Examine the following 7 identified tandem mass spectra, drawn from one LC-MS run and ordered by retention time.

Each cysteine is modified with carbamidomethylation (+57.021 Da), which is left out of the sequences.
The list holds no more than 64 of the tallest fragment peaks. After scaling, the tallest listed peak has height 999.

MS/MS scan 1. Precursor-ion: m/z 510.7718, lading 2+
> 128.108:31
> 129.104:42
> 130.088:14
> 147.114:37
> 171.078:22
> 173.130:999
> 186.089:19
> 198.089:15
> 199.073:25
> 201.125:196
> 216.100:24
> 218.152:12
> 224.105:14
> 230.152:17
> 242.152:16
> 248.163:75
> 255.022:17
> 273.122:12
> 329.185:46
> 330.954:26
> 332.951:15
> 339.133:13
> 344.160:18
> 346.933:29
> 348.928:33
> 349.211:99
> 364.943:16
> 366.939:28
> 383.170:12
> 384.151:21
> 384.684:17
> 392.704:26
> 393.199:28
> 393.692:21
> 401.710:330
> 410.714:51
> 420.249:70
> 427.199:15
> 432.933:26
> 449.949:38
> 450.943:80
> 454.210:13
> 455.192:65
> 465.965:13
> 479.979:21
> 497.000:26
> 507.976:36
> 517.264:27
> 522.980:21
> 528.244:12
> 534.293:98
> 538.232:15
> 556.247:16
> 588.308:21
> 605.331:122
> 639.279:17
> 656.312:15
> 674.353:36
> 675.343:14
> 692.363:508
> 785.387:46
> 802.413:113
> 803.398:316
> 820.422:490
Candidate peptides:
1. SIQSANATTK 99%
Formula: C41H73N13O17
Matched intensity: 81%
Assigned peaks: y1-H2O = 129.104, y1-NH3 = 130.088, y1 = 147.114, a2 = 173.130, internal-AN = 186.089, internal-QS-H2O = 198.089, b2 = 201.125, internal-QS = 216.100, y2-H2O = 230.152, internal-IQ = 242.152, y2 = 248.163, internal-SAN = 273.122, b3 = 329.185, internal-SANA = 344.160, y3 = 349.211, y8-H2O 2+ = 401.710, y8 2+ = 410.714, y4 = 420.249, y5-NH3 = 517.264, y5 = 534.293, y6-NH3 = 588.308, y6 = 605.331, y7-H2O = 674.353, y7-NH3 = 675.343, y7 = 692.363, y8-H2O = 802.413, y8-NH3 = 803.398, y8 = 820.422

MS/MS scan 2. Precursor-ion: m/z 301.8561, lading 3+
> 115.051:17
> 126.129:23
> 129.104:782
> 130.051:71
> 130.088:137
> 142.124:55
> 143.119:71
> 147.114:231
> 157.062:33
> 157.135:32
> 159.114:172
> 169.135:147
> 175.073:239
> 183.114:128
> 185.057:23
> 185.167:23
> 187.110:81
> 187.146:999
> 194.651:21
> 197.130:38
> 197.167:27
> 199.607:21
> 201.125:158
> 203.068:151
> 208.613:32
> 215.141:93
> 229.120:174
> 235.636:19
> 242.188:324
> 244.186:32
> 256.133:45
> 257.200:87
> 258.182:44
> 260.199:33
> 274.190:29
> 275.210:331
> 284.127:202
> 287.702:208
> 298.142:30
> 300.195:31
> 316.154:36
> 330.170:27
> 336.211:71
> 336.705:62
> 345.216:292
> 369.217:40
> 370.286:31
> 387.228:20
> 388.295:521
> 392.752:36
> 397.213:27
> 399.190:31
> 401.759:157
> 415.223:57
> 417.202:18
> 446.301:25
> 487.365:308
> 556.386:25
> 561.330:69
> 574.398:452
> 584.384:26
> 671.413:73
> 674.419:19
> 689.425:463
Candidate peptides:
1. TLDSVLKK 99%
Formula: C40H74N10O13
Matched intensity: 85%
Assigned peaks: y1-H2O = 129.104, y1-NH3 = 130.088, y1 = 147.114, internal-SV-CO = 159.114, internal-DS-CO = 175.073, internal-DS-H2O = 185.057, internal-SV = 187.110, a2 = 187.146, y3 2+ = 194.651, b2-H2O = 197.130, internal-LD-CO = 201.125, internal-DS = 203.068, b2 = 215.141, internal-LD = 229.120, internal-LK = 242.188, y4 2+ = 244.186, y2-H2O = 257.200, y2-NH3 = 258.182, y2 = 275.210, y5 2+ = 287.702, internal-LDS-H2O = 298.142, internal-SVL = 300.195, internal-LDS = 316.154, b3 = 330.170, y6-H2O 2+ = 336.211, y6-NH3 2+ = 336.705, y6 2+ = 345.216, y3-H2O = 370.286, y3 = 388.295, y7-H2O 2+ = 392.752, b4-H2O = 399.190, y7 2+ = 401.759, internal-LDSV = 415.223, b4 = 417.202, y4 = 487.365, y5-H2O = 556.386, y5 = 574.398, y6-H2O = 671.413, y6 = 689.425

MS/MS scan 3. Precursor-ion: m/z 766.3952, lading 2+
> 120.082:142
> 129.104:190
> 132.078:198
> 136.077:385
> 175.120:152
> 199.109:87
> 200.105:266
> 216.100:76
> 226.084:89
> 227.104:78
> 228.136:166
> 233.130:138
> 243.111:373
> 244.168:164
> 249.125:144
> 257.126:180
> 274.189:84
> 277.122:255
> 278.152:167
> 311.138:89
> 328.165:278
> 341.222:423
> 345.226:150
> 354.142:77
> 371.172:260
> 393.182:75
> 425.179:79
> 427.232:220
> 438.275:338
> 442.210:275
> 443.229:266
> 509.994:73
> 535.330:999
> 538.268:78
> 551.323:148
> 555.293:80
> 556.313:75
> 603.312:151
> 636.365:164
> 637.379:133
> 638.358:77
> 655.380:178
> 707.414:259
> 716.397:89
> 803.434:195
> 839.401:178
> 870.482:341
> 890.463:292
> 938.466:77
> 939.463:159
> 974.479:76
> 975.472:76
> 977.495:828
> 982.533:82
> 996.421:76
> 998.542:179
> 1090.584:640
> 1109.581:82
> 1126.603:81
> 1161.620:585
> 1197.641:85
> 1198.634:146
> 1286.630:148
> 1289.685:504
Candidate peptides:
1. NQQALSSSIEEGLR 99%
Formula: C62H106N20O25
Matched intensity: 39%
Assigned peaks: y1 = 175.120, b2-NH3 = 226.084, b2 = 243.111, internal-QQA = 328.165, y3 = 345.226, b3-NH3 = 354.142, b3 = 371.172, b4-NH3 = 425.179, b4 = 442.210, b5-NH3 = 538.268, b5 = 555.293, y5 = 603.312, y6 = 716.397, y7 = 803.434, y8 = 890.463, y9 = 977.495, y10 = 1090.584, y11 = 1161.620, y12 = 1289.685

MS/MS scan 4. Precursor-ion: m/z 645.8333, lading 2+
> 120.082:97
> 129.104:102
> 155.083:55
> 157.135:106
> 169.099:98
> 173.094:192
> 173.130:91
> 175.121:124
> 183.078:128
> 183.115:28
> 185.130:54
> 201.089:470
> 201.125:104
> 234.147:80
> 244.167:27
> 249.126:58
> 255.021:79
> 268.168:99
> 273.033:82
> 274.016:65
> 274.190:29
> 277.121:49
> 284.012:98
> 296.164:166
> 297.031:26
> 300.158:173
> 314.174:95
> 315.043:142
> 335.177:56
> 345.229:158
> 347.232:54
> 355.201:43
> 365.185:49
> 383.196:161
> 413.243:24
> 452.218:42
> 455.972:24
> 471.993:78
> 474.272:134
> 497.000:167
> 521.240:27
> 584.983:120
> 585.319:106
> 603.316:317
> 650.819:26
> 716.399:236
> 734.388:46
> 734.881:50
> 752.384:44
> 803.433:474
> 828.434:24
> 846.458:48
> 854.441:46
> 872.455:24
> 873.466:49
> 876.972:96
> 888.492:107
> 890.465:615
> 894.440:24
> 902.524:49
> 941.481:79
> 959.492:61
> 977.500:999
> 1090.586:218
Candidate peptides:
1. Q[Deamidated]ALSSSIEEGLR 99%
Formula: C53H91N15O22
Matched intensity: 66%
Assigned peaks: internal-AL-CO = 157.135, a2 = 173.094, internal-LS-CO = 173.130, y1 = 175.121, b2-H2O = 183.078, internal-LS-H2O = 183.115, internal-AL = 185.130, b2 = 201.089, internal-LS = 201.125, b3-H2O = 296.164, internal-EGL = 300.158, b3 = 314.174, y3 = 345.229, b4-H2O = 383.196, y4 = 474.272, y5 = 603.316, y6 = 716.399, y7 = 803.433, y8-H2O = 872.455, y8 = 890.465, y9-H2O = 959.492, y9 = 977.500, y10 = 1090.586

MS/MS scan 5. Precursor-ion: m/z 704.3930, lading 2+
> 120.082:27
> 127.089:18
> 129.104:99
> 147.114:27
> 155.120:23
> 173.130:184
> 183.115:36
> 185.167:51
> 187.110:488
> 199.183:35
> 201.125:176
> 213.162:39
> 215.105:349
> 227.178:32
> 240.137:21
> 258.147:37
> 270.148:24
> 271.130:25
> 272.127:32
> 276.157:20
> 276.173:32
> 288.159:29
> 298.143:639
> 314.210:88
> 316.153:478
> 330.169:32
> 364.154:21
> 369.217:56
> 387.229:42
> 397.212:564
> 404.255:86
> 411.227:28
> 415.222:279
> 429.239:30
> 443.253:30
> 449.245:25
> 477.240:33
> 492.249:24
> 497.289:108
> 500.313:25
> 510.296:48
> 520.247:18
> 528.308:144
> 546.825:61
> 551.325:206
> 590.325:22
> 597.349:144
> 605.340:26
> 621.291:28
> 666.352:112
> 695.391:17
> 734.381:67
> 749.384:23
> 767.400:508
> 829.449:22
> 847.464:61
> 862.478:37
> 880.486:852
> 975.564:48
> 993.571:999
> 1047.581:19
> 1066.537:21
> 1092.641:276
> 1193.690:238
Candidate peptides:
1. N[Deamidated]VTVIITDFKEK 99%
Formula: C64H106N14O21
Matched intensity: 93%
Assigned peaks: imm(F) = 120.082, y1-H2O = 129.104, y1 = 147.114, internal-VT-CO = 173.130, internal-VT-H2O = 183.115, internal-VI-CO = 185.167, a2 = 187.110, internal-II-CO = 199.183, internal-VT = 201.125, internal-VI = 213.162, b2 = 215.105, internal-II = 227.178, y2-H2O = 258.147, y2 = 276.157, internal-FK = 276.173, a3 = 288.159, b3-H2O = 298.143, internal-TVI = 314.210, b3 = 316.153, internal-ITD = 330.169, internal-TDF = 364.154, y3-NH3 = 387.229, b4-H2O = 397.212, y3 = 404.255, b4 = 415.222, internal-IITD = 443.253, internal-ITDF = 477.240, internal-TDFK = 492.249, y8 2+ = 497.289, a5 = 500.313, b5-H2O = 510.296, internal-DFKE = 520.247, b5 = 528.308, y9 2+ = 546.825, y4 = 551.325, y10 2+ = 597.349, y5 = 666.352, prec-H2O 2+ = 695.391, y6-H2O = 749.384, y6 = 767.400, y7-H2O = 862.478, y7 = 880.486, y8-H2O = 975.564, y8 = 993.571, y9 = 1092.641, y10 = 1193.690

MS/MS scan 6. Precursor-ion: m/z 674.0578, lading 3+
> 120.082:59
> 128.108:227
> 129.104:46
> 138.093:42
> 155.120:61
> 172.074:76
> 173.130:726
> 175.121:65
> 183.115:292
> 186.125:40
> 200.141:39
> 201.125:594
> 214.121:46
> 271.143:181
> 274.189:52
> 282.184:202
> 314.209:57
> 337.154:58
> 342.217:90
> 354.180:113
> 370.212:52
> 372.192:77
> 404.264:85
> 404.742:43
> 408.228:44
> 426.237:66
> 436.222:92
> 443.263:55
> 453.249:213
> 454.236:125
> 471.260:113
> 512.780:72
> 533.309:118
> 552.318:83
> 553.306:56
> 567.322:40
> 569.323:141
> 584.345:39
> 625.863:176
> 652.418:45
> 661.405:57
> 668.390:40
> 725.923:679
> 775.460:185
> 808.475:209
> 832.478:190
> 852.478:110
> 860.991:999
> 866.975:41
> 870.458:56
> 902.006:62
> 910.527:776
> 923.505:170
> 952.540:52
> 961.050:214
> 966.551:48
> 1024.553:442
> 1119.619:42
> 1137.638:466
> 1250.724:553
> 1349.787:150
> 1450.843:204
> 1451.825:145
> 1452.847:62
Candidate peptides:
1. VTVGNVTVIITDFKEKTR 99%
Formula: C90H154N24O28
Matched intensity: 87%
Assigned peaks: imm(F) = 120.082, internal-GN = 172.074, a2 = 173.130, y1 = 175.121, b2-H2O = 183.115, internal-NV-CO = 186.125, b2 = 201.125, internal-NV = 214.121, internal-VGN = 271.143, b3-H2O = 282.184, internal-TVI = 314.209, internal-VGNV = 370.212, internal-TVGN = 372.192, y3 = 404.264, y6 2+ = 404.742, a5 = 443.263, b5-H2O = 453.249, b5-NH3 = 454.236, b5 = 471.260, y8 2+ = 512.780, y4 = 533.309, b6-H2O = 552.318, b6-NH3 = 553.306, y9 2+ = 569.323, y10 2+ = 625.863, y5 = 661.405, prec-NH3 3+ = 668.390, y12 2+ = 725.923, y13 2+ = 775.460, y6 = 808.475, y14 2+ = 832.478, y15-NH3 2+ = 852.478, y15 2+ = 860.991, y16-NH3 2+ = 902.006, y16 2+ = 910.527, y7 = 923.505, y17-NH3 2+ = 952.540, y17 2+ = 961.050, y8 = 1024.553, y9-H2O = 1119.619, y9 = 1137.638, y10 = 1250.724, y11 = 1349.787, y12 = 1450.843

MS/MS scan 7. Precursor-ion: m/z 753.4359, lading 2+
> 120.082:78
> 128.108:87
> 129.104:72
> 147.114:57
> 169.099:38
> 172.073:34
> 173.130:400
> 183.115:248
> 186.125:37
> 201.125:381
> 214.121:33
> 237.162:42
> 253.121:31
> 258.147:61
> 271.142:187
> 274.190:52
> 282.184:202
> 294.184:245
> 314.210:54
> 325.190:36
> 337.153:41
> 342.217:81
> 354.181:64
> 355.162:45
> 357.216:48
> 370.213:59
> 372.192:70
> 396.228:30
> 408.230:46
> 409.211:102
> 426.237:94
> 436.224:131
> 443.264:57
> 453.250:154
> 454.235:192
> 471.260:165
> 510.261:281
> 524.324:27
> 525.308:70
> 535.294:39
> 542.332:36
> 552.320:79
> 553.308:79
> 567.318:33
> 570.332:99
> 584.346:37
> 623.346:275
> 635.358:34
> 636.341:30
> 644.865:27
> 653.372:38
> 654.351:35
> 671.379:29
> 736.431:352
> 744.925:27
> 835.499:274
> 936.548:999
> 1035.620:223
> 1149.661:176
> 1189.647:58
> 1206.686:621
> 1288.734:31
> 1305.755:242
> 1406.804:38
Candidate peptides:
1. VTVGNVTVIITDFK 99%
Formula: C69H116N16O21
Matched intensity: 85%
Assigned peaks: imm(F) = 120.082, y1-H2O = 129.104, y1 = 147.114, internal-GN = 172.073, a2 = 173.130, b2-H2O = 183.115, internal-NV-CO = 186.125, b2 = 201.125, internal-NV = 214.121, internal-TVG = 258.147, internal-VGN = 271.142, b3-H2O = 282.184, y2 = 294.184, internal-TVI = 314.210, b4 = 357.216, internal-VGNV = 370.213, internal-TVGN = 372.192, y3 = 409.211, a5 = 443.264, b5-H2O = 453.250, b5-NH3 = 454.235, b5 = 471.260, y4 = 510.261, a6 = 542.332, b6-H2O = 552.320, b6-NH3 = 553.308, b6 = 570.332, y5 = 623.346, y12-NH3 2+ = 644.865, b7-NH3 = 654.351, b7 = 671.379, y6 = 736.431, prec-NH3 2+ = 744.925, y7 = 835.499, y8 = 936.548, y9 = 1035.620, y10 = 1149.661, y11 = 1206.686, y12-NH3 = 1288.734, y12 = 1305.755, y13 = 1406.804

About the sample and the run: Sampled organism(s): Homo sapiens. Which fragmentation method? HCD.